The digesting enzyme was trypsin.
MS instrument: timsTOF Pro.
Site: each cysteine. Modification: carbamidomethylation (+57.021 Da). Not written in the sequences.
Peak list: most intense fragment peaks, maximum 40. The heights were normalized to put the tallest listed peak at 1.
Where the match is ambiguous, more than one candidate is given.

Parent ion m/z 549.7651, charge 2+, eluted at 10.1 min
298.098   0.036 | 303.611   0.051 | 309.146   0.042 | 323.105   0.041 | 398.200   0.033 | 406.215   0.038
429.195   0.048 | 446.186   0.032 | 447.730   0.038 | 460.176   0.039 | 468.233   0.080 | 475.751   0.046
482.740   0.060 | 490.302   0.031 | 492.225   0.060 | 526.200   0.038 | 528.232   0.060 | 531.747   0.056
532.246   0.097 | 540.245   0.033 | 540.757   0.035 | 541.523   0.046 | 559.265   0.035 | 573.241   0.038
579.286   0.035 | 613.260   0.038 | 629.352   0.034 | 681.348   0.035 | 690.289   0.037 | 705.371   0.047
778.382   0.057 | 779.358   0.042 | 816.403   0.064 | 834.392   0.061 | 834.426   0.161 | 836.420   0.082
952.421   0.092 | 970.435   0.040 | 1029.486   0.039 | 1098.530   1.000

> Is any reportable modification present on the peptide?
The answer is no.

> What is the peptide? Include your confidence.
YTECRLEK
Chance of being right: 0.99

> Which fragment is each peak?
468.233 -> y7++, 540.757 -> p-H2O++, 705.371 -> y5, 816.403 -> y6-H2O, 834.426 -> y6, 952.421 -> b7, 1098.530 -> p

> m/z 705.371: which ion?
m/z 705.371 represents y5, namely the last 5 residues (CRLEK), charge 1+.

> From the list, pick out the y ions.
y5, y6 and y7.